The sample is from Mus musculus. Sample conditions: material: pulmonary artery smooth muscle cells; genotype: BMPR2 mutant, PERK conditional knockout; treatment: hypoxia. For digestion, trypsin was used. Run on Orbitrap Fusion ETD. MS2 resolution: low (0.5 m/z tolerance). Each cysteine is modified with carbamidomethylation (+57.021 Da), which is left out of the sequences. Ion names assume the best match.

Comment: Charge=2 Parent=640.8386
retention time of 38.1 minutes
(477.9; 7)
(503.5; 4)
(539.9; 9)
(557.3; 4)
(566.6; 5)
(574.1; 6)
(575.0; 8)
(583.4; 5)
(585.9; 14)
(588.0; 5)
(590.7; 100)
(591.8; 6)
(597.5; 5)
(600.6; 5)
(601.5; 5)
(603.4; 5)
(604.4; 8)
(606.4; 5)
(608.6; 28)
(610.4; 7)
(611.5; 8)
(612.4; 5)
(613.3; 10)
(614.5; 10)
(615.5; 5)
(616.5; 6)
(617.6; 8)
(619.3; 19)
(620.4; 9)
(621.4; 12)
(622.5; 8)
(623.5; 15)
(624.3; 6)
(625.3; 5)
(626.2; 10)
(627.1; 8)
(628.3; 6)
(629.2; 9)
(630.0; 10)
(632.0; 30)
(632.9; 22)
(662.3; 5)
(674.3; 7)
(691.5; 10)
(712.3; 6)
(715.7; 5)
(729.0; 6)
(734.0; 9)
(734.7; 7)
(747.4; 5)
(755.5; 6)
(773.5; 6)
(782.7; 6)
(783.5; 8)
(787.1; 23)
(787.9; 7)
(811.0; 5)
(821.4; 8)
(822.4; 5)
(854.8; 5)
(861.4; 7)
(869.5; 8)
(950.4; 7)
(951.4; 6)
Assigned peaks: precursor-H2O^2 (632.0); y5 (621.4); y9^2 (539.9); y7 (821.4); y8 (950.4); b7 (773.5); y7 13C (822.4)
Peptide call: MAKESLLFEGR
P(correct): 0.90
Precursor mass error: +2.5 ppm; Share of listed intensity explained: 12%; Backbone bonds with an ion: 5 of 10; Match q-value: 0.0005; Species: Mus musculus; Measured neutral mass: 1279.663 Da; Stretches of unproven order: M1-A2, S5-L6, F8-R11